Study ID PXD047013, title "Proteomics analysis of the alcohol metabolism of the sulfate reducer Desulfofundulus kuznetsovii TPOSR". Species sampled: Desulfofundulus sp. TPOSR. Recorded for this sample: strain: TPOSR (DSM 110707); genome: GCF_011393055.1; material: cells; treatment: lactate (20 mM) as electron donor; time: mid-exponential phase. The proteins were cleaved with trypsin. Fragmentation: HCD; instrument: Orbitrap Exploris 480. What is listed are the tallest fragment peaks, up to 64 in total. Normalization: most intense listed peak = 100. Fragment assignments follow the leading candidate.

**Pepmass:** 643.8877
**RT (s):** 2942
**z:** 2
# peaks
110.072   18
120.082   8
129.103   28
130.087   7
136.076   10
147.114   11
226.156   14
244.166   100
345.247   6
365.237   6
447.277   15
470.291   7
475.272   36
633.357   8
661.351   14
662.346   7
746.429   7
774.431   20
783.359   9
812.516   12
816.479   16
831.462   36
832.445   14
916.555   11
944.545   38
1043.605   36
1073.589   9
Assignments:
y1: 147.114
y2: 244.166
y7: 812.516
b4: 475.272
b5: 661.351
b6: 774.431
b7: 831.462
b8: 944.545
b9: 1043.605
y1-H2O: 129.103
y1-NH3: 130.087
y2-H2O: 226.156
a4: 447.277
a5: 633.357
a8: 916.555
imm(H): 110.072
Rank 1: [Gln->pyro-Glu]-QILHWLGIVPK
Confidence: almost certain, 99%
Error: +4.8 ppm; Intensity explained: 80%; Bond coverage: 7 of 10; Measured neutral mass: 1285.761 Da